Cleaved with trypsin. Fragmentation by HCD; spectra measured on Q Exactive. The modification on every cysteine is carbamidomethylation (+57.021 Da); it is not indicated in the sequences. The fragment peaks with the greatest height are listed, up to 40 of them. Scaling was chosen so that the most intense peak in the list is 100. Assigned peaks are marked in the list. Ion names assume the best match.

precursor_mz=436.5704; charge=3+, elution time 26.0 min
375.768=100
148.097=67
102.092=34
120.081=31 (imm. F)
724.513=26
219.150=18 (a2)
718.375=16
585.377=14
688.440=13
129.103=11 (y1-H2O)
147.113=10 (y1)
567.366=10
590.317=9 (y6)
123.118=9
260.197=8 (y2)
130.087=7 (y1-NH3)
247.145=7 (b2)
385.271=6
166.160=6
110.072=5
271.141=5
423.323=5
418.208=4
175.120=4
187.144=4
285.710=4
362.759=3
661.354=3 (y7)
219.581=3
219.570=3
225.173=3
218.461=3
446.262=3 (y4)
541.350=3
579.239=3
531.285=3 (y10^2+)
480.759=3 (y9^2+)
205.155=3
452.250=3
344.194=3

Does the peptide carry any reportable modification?
Yes, it has a diglycine remnant of ubiquitin on K4.

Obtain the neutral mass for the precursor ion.
Using (m/z − 1.00728) × 3, the mass is 1306.689 Da.

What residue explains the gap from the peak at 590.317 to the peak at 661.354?
A difference of 71.037 is observed; it matches alanine (A), residue mass 71.037.

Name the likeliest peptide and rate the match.
VFTK[GG]GAGSGELK 99%

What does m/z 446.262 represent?
The m/z 446.262 peak is y4, meaning the last 4 residues (GELK), charge 1+.